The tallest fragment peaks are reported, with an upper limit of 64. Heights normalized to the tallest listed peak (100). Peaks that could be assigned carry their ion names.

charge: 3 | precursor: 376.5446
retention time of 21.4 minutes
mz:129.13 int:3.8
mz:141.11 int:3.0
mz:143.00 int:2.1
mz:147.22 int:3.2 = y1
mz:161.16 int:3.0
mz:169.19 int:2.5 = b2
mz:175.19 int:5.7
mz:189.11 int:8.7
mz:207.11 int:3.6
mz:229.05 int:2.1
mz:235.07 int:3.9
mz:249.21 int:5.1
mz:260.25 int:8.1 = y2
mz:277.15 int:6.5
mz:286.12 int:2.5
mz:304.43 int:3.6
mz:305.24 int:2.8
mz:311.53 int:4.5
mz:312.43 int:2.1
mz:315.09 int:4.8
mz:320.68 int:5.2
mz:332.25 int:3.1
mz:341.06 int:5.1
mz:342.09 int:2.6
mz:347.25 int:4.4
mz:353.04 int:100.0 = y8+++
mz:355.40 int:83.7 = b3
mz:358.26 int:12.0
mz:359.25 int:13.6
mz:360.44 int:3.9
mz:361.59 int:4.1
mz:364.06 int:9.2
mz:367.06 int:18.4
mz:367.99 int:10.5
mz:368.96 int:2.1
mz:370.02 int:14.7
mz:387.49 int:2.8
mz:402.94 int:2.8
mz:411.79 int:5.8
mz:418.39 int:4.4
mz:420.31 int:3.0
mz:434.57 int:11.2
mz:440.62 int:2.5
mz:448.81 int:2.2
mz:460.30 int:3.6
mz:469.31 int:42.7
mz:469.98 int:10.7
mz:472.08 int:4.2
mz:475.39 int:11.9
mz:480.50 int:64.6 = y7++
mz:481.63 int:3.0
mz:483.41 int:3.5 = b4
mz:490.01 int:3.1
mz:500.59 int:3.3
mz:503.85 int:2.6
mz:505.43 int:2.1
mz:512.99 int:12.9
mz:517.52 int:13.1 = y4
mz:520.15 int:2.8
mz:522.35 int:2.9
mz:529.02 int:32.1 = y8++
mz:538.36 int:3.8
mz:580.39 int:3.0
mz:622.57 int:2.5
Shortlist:
#1 APWKQQELK [0.99]
Mods: none | Molecular formula: C52H82N14O14 | Precursor mass error: -1.3 ppm | Share of listed intensity explained: 49% | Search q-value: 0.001 | Measured neutral mass: 1126.612 Da

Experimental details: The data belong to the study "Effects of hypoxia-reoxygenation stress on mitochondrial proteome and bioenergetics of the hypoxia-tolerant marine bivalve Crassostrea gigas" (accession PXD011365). The sample was prepared from Magallana gigas. Sample details: material: gill mitochondria. Enzyme used for proteolysis: trypsin. The fragments were produced by CID. Fragment tolerance: 0.5 m/z.